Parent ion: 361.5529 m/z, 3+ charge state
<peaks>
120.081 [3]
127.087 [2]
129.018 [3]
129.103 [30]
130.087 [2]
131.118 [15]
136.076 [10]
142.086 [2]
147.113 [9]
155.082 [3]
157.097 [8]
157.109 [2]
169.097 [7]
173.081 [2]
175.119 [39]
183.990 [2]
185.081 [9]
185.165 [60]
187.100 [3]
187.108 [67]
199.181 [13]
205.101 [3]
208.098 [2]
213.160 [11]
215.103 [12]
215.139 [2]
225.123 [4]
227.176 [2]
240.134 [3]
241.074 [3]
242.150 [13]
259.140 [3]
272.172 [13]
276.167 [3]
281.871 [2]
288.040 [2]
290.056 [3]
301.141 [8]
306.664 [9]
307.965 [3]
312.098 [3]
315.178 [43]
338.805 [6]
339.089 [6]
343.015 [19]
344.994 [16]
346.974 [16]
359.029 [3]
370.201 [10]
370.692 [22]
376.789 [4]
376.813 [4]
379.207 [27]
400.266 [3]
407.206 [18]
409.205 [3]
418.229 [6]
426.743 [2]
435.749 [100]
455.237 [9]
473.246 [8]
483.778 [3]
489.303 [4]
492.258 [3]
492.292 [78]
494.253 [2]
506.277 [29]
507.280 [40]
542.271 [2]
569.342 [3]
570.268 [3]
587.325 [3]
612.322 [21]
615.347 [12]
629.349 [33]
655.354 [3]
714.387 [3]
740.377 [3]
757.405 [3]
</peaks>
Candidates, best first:
  VLIQPSNRR	0.99
Chemical formula: C46H83N17O13
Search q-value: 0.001
Precursor neutral mass: 1081.637 Da
Residues the ladder does not order: P5-R8
Explained peaks:
| m/z | ion |
|---|---|
| 157.109 | y1-H2O |
| 175.119 | y1 |
| 185.165 | a2 |
| 199.181 | LI-CO internal |
| 213.160 | b2 |
| 227.176 | LI internal |
| 242.150 | IQ internal |
| 306.664 | y5-NH3^2 |
| 315.178 | y5^2 |
| 370.201 | y6-H2O^2 |
| 370.692 | y6-NH3^2 |
| 379.207 | y6^2 |
| 426.743 | y7-H2O^2 |
| 435.749 | y7^2 |
| 455.237 | PSNR internal |
| 483.778 | y8-NH3^2 |
| 492.292 | y8^2 |
| 612.322 | y5-NH3 |
| 629.349 | y5 |
| 740.377 | y6-NH3 |
| 757.405 | y6 |

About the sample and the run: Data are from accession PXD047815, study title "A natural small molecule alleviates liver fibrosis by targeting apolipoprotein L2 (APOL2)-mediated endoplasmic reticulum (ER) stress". Origin (species): Homo sapiens. The sample: strain: LX-2; material: cell lysate; treatment: TGF-β1. The proteins underwent trypsin digestion. Which instrument and fragmentation? Q Exactive and HCD.